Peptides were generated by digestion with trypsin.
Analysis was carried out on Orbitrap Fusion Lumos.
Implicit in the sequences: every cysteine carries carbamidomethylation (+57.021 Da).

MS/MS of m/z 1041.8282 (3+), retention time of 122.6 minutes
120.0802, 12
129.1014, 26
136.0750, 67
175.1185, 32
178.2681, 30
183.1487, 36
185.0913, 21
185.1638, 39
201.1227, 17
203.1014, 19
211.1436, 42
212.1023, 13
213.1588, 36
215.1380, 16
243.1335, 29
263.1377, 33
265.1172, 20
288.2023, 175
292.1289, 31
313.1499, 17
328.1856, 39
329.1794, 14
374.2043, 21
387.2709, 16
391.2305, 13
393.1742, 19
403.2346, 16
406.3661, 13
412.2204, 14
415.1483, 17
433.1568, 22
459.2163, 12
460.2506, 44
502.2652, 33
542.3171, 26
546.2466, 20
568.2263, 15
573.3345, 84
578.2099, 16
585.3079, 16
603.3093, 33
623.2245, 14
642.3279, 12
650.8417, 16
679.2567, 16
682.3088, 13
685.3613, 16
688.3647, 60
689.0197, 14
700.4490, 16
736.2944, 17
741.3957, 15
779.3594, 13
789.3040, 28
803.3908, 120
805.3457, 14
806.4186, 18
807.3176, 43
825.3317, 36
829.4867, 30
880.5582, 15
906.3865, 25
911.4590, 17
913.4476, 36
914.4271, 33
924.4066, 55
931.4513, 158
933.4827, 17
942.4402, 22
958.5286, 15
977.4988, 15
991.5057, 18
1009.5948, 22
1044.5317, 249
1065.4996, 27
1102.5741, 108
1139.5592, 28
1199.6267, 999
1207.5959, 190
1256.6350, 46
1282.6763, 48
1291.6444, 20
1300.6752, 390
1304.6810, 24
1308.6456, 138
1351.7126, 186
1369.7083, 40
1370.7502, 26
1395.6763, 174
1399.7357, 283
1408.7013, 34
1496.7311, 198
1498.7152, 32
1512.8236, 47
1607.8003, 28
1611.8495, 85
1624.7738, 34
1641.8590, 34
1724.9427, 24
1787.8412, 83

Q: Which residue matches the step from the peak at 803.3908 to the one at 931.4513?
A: The two peaks differ by 128.0605; this matches glutamine (Q), residue mass 128.0586.

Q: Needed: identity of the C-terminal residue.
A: Residue: arginine (R).

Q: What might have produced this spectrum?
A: TTDDYTGAVTTPIYQTSTYLQDDIGDLR
Estimated confidence: 0.99

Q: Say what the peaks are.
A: y1 = 175.12 | y2 = 288.20 | y3 = 403.23 | y4 = 460.25 | y5 = 573.33 | y6 = 688.36 | y7 = 803.39 | y8 = 931.45 | y9 = 1044.53 | y10 = 1207.60 | y11 = 1308.65 | y12 = 1395.68 | y13 = 1496.73 | y14 = 1624.77 | y15 = 1787.84 | b2 = 203.10 | b4 = 433.16 | b8 = 825.33 | b9 = 924.41 | y8-H2O = 913.45 | y8-NH3 = 914.43 | y16-NH3 2+ = 942.44 | b2-H2O = 185.09 | b4-H2O = 415.15 | b5-H2O = 578.21 | b6-H2O = 679.26 | b8-H2O = 807.32 | b9-H2O = 906.39 | int. TGAV = 329.18 | int. YQT = 393.17 | int. PIYQ = 502.27 | imm(Y) = 136.08

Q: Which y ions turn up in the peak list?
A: y1, y2, y3, y4, y5, y6, y7, y8, y9, y10, y11, y12, y13, y14 and y15.

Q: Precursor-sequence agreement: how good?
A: A theoretical m/z of 1041.8262 puts the error at +1.9 ppm.

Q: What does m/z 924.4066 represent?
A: The signal at m/z 924.4066 is annotated b9: the first 9 residues (TTDDYTGAV), charge 1+.

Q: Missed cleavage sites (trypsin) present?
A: Missed cleavages: none.